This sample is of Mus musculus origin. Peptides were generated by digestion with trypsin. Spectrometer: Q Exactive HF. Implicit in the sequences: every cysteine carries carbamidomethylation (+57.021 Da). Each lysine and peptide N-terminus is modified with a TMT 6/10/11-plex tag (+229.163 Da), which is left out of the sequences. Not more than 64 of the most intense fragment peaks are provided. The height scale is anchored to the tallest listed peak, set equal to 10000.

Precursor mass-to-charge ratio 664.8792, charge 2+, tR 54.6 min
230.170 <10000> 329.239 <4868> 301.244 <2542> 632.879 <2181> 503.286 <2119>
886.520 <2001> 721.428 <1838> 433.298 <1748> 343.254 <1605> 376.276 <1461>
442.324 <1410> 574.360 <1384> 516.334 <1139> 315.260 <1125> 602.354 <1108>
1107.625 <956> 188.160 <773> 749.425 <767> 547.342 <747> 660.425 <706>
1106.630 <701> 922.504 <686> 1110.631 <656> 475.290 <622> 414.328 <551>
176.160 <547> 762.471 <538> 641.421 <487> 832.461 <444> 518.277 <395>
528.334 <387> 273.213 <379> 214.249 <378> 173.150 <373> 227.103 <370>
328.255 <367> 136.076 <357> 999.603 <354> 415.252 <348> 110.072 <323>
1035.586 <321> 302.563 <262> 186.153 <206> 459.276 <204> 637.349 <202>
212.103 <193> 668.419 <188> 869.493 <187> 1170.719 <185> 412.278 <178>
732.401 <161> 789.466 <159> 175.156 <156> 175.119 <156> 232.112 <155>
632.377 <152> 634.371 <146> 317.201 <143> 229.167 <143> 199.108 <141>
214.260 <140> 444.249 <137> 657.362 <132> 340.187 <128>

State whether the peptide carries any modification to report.
Yep: oxidation on M5.

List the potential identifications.
- LCVFM[Oxidation]GK [99%]

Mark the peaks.
mz,ion
230.170,intact tag
315.260,a1
343.254,b1
376.276,y1
433.298,y2
475.290,a2
503.286,b2
516.334,y3-CH4SO
574.360,a3
602.354,b3
632.879,parent-CH4SO++
721.428,a4
749.425,b4
762.471,y5-CH4SO
832.461,b5-CH4SO
922.504,y6-CH4SO
Another precursor seems to contribute: VIPELNGK [z=2] - b2 442.324, y3 547.342, y4 660.425, b4 668.419, y5 789.466, y6 886.520, y7 999.603